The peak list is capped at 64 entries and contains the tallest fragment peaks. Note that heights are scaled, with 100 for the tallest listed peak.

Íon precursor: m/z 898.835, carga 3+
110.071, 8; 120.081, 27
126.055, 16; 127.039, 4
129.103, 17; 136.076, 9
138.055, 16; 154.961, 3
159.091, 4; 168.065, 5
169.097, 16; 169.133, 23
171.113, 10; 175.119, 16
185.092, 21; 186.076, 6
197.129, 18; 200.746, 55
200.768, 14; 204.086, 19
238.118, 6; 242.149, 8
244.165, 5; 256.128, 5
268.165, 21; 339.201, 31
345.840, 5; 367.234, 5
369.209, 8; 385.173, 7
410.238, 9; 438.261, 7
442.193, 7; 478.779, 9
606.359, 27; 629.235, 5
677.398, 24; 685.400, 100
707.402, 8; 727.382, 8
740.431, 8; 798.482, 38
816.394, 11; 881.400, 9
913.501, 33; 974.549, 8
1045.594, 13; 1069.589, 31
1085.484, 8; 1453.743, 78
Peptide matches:
#1 PAVAPAVAPTVAPVPSAEGVDIPVSNIR | 0.90
Theoretical neutral mass: 2693.4752 Da; Matched intensity: 66%; Cleavages seen: 13 of 27; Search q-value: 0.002; Order not fixed by the main ion series: P1-A2, P5-V7, P9-V11, P13-V14, P15-E18, G19-V20, P23-I27
Assignments: y1 (175.119), y6 (685.400), y7 (798.482), y8 (913.501), y10 (1069.589), y14 (1453.743), y14++ (727.382), b2 (169.097), b3 (268.165), b4 (339.201), b7 (606.359), b8 (677.398), b11 (974.549), b12 (1045.594), internal-PV-CO (169.133), internal-AV (171.113), internal-PS (185.092), internal-PV (197.129), internal-PSA-H2O (238.118), internal-AVA (242.149), internal-PSA (256.128), internal-VAPV (367.234), internal-VAPT (369.209), internal-PSAE (385.173), internal-PSAEG (442.193)

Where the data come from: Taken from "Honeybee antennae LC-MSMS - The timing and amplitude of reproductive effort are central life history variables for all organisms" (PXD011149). Sample species: Apis mellifera. The study asks why honey bees selected for royal jelly production raise far more queens, focusing on sensory differences in nurse bees. Antennal proteomes of nurse bees from unselected Italian bees and royal jelly bees (3 colonies each) were compared by label-free quantification. Proteins were digested with trypsin. Mass spectrometer used: Q Exactive.